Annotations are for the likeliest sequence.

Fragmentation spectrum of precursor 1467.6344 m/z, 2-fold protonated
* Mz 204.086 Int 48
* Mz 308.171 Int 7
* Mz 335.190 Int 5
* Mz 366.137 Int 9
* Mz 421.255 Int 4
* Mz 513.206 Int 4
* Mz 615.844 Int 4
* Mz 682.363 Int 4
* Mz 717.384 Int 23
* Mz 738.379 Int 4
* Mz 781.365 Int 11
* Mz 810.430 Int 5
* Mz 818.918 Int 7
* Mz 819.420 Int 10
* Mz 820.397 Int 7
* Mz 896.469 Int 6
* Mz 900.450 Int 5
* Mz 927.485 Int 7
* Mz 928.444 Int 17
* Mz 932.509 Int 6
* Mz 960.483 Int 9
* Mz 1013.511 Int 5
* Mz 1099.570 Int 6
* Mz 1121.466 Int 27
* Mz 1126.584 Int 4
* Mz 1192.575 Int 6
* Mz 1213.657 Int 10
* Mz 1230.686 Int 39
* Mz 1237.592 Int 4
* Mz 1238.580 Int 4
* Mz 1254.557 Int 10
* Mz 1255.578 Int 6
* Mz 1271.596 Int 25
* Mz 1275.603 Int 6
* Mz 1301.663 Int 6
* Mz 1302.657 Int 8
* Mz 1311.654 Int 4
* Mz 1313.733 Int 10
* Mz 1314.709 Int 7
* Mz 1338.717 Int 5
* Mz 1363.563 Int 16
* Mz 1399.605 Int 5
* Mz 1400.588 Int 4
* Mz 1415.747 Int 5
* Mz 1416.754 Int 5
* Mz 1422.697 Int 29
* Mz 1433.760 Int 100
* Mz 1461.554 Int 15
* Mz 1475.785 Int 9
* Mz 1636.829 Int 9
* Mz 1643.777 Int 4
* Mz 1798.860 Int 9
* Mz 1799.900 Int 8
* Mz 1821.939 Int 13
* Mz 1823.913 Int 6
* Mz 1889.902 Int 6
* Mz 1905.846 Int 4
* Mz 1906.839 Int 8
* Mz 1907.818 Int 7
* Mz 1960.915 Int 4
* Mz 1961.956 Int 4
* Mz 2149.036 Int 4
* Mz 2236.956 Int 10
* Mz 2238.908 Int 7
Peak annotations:
mz,ion
335.190,y3
810.430,y7
308.171,b3
421.255,b4
682.363,b6
1099.570,y10-H2O
204.086,HexNAc oxonium
366.137,HexHexNAc oxonium
615.844,Y0^2
717.384,Y1^2
818.918,Y2^2
1230.686,Y0
1433.760,Y1
1636.829,Y2
1798.860,Y3
1960.915,Y4
819.420,Y2^2+i
Leading candidate: LGHIN[Glycan:HexNAc2Hex8]FTISTK picked at isotope +1 - highly likely
Mods: an N-glycan of composition HexNAc2Hex8 on N5
Theoretical neutral mass: 2932.2582 Da
Share of listed intensity explained: 43%
Cleavages seen: 4 of 10
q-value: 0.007
Organism: Homo sapiens
Precursor neutral mass: 2933.254 Da (M+1 peak)
Residues whose order the peaks leave open: L1-H3, N5-F6, T7-I8, S9-K11

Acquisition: Organism of origin: Homo sapiens. Sample details: material: saliva. Cleavage enzyme: trypsin. Instrument and fragmentation method: Q Exactive, HCD.